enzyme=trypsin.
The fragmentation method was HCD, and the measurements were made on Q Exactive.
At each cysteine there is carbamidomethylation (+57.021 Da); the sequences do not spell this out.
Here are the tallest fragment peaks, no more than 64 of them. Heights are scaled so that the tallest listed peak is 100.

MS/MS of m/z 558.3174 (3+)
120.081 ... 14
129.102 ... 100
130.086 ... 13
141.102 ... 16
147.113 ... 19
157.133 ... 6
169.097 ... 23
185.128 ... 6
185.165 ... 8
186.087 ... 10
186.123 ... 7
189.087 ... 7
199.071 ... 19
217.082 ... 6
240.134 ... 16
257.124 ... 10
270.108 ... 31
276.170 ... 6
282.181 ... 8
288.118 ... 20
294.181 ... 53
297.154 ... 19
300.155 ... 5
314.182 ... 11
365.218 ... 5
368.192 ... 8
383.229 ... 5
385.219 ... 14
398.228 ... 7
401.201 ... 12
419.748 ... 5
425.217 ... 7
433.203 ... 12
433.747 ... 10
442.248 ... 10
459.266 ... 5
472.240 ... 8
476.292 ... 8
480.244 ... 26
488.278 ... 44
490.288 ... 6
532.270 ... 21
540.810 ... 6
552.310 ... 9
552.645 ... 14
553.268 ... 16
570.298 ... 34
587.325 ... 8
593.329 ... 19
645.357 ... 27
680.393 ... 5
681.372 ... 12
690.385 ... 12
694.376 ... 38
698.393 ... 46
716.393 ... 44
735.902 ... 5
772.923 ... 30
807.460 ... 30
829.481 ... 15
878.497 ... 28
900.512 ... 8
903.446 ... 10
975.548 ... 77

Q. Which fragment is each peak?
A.
y1 +K 147.113
y2 +F 294.181
y4 +GE 480.244
y5 +I 593.329
y6 +T 694.376
y7 +L 807.460
y8 +A 878.497
y9 +P 975.548
y9++ 488.278
y15++ 772.923
b2 +KG 186.123
b3 +Q 314.182
b4 +A 385.219
b6 +GQ 570.298
b7 +K 698.393
b8++ +P 398.228
b9++ +A 433.747
b10++ +L 490.288
b11++ +T 540.810
b14++ +IGE 690.385
y1-H2O 129.102
y1-NH3 130.086
y2-H2O 276.170
y14-NH3++ 735.902
b2-NH3 169.097
b3-NH3 297.154
b4-NH3 368.192
b5-NH3 425.217
b6-NH3 553.268
b7-NH3 681.372
precursor-H2O+++ 552.310
precursor-NH3+++ 552.645
internal-AL-CO 157.133
internal-AL 185.128
internal-GQ 186.087
internal-GQA 257.124
internal-PAL 282.181
internal-IGE 300.155
internal-PALT 383.229
internal-TIGE 401.201
imm F 120.081

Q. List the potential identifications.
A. KGQAGQKPALTIGEFK
Est. probability: 99%
Could also be: none found